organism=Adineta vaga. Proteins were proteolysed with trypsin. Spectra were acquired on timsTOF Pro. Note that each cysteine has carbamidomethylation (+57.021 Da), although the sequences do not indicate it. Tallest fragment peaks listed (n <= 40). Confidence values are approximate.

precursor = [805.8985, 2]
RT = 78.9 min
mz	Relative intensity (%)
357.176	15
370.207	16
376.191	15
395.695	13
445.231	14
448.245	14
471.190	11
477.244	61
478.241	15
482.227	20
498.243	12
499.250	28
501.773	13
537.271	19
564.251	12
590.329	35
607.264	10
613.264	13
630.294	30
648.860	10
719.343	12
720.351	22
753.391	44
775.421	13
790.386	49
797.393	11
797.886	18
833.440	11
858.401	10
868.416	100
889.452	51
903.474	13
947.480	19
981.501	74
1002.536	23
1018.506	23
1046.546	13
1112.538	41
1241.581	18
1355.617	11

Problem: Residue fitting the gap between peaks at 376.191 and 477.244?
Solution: The spacing comes out at 101.053. That corresponds to threonine (T), residue mass 101.048.

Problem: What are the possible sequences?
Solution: AALNEMIDYITSNR
Posterior probability: 99%

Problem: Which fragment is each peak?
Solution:
| m/z | ion |
|---|---|
| 868.416 | y7 |
| 981.501 | y8 |
| 477.244 | y4 |
| 753.391 | y6 |
| 1112.538 | y9 |
| 590.329 | y5 |
| 630.294 | b6 |
| 499.250 | b5 |
| 482.227 | b5-NH3 |
| 1241.581 | y10 |
| 370.207 | b4 |
| 376.191 | y3 |
| 357.176 | internal LNE |
| 613.264 | b6-NH3 |
| 797.393 | parent-NH3(2+) |
| 1355.617 | y11 |
| 858.401 | b8 |